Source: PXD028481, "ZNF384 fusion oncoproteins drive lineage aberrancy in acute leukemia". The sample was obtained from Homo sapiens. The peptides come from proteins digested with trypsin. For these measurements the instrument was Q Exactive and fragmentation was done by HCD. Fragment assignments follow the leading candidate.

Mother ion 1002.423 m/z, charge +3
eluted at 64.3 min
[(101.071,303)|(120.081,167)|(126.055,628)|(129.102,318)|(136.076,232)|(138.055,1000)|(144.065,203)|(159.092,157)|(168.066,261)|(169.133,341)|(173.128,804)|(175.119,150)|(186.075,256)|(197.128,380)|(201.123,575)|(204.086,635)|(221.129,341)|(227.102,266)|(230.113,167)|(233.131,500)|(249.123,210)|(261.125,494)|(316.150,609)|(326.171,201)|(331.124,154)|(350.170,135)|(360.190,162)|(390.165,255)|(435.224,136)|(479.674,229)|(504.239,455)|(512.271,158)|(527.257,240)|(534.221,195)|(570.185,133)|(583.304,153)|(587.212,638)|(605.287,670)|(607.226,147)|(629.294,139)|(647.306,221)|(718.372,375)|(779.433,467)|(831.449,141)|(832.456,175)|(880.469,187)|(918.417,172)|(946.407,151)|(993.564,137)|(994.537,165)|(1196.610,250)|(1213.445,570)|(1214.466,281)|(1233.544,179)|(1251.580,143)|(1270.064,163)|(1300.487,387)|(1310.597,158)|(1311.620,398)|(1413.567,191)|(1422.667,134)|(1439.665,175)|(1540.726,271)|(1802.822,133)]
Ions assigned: 527.257 = y4 | 1213.445 = y10 | 607.226 = y10++ | 1300.487 = y11 +S | 1413.567 = y12 +L | 261.125 = b2 +M(ox)L | 390.165 = b3 +E | 534.221 = b5 +SG | 647.306 = b6 +L | 197.128 = b2-CH4SO | 326.171 = b3-CH4SO | 583.304 = b6-CH4SO | 629.294 = b6-H2O | 233.131 = a2 | 101.071 = Imm-Q | 136.076 = Imm-Y
Leading candidate: M(ox)LESGLPEMNDPYVLSPEDDDDHQKD, 0.90
PTMs: oxidation on M1
Cleavages seen: 8 of 25
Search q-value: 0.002
From protein: Zinc finger protein 384 (ZNF384, Q8TF68)